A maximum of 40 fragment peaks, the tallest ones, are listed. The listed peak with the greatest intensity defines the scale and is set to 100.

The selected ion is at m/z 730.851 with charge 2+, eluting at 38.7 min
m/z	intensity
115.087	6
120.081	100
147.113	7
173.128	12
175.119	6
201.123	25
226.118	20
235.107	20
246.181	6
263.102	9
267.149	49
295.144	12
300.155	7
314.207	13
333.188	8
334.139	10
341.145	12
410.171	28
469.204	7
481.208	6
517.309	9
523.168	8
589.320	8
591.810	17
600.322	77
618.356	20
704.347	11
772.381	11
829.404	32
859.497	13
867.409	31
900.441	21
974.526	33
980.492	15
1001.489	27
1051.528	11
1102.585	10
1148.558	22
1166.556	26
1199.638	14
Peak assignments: 147.113: y1, 246.181: y2, 589.320: y5, 704.347: y6, 867.409: y7, 980.492: y8, 1051.528: y9, 1166.556: y10, 295.144: b2, 410.171: b3, 481.208: b4, 267.149: a2, 235.107: int. FD-CO, 263.102: int. FD, 300.155: int. DAL, 334.139: int. FDA, 523.168: int. YDED, 120.081: F immonium
Best match: FFDALYDEDVVK (confidence 99%)
PTMs: none
Molecular formula: C69H97N13O22
Share of listed intensity explained: 47%
Bonds covered: 8 of 11
Protein's organism: Homo sapiens
Precursor neutral mass: 1459.687 Da

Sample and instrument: The sample was taken from Homo sapiens. Sample details: run type: fraction series; strain: Hep3B; material: cells; health: hepatocellular carcinoma; method: Q Exactive, data-dependent LC-MS/MS; fraction: fraction 6. Ions fragmented via HCD.